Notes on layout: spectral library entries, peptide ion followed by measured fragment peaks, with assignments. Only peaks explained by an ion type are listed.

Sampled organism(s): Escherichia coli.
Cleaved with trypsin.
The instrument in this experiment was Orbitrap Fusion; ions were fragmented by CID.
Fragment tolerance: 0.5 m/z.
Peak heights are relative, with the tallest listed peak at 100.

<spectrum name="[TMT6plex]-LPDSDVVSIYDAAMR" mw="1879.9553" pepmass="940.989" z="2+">
<peak_mz>315.22 343.23 448.20 449.22 555.31 563.18 726.28 757.34 758.33 856.40 926.35 927.41 955.50 1024.54 1025.50 1026.47 1042.49 1124.56 1137.63 1155.64 1222.53 1326.58 1433.68 1521.67 1538.64 1706.74</peak_mz>
<rel>32 85 100 32 97 9 15 97 62 27 34 36 22 14 48 40 10 74 12 14 7 92 40 17 91 9</rel>
<label>"a1" "b1" "y4" "y4 isotope" "b3" "y5" "y6" "b5" "b5 isotope" "b6" "y8" "a7" "b7" "b8-H2O" "y9" "y9 isotope" "b8" "y10" "b9-H2O" "b9" "y11-NH3" "y12" "b11" "y14-NH3" "y14" "b14"</label>
</spectrum>
Est. probability: 0.99

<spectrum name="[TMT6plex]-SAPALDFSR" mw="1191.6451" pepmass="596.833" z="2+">
<peak_mz>175.12 245.07 289.19 317.22 360.18 388.25 391.17 392.28 409.16 410.31 556.36 587.82 669.37 784.42 805.43 876.44 877.44 931.49 1018.54</peak_mz>
<rel>2 2 2 8 5 13 3 5 72 6 7 17 8 100 23 9 1 9 7</rel>
<label>"y1" "y2-NH3" "a1" "b1" "a2" "b2" "y3-H2O" "y3-NH3" "y3" "y3 isotope" "b4" "parent-H2O 2+" "b5" "b6" "y7" "y8" "y8 isotope" "b7" "b8"</label>
</spectrum>
Est. probability: 0.99

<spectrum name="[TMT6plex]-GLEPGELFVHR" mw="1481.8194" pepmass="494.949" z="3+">
<peak_mz>175.06 279.67 312.13 336.35 400.34 401.16 406.79 411.22 412.28 463.29 468.96 477.80 488.94 529.34 558.24 559.29 655.00 671.38 672.31 683.37 684.48 800.36 812.44 813.44 857.38 925.53 926.45 1072.68</peak_mz>
<rel>9 13 20 27 10 3 12 47 8 15 10 68 20 100 76 32 20 34 12 17 3 4 73 20 6 24 8 4</rel>
<label>"y1" "y4 2+" "y2" "y5 2+" "b2" "b2 isotope" "b6 2+" "y3" "y3 isotope" "b7 2+" "y8-H2O 2+" "y8 2+" "parent-H2O 3+" "b3" "y4" "y4 isotope" "b10 2+" "y5" "y5 isotope" "b5" "b5 isotope" "y6" "b6" "b6 isotope" "y7" "b7" "b7 isotope" "b8"</label>
</spectrum>
Est. probability: 0.99

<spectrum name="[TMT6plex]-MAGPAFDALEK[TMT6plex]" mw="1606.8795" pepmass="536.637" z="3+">
<peak_mz>329.13 345.26 376.32 377.28 402.84 460.29 495.66 505.33 506.52 552.38 600.36 616.93 618.32 657.33 658.36 689.37 804.34 919.50 920.52 990.50 991.43</peak_mz>
<rel>3 4 64 10 19 28 69 100 12 79 4 76 23 17 5 3 8 9 3 22 7</rel>
<label>"b5 2+" "y4 2+" "y1" "y1 isotope" "y5 2+ or b6 2+" "b7 2+" "b8 2+" "y2" "y2 isotope" "b9 2+" "y3-H2O" "b10 2+" "y3" "b5" "b5 isotope" "y4" "b6 or y5" "b7" "b7 isotope" "b8" "b8 isotope"</label>
</spectrum>
Est. probability: 0.99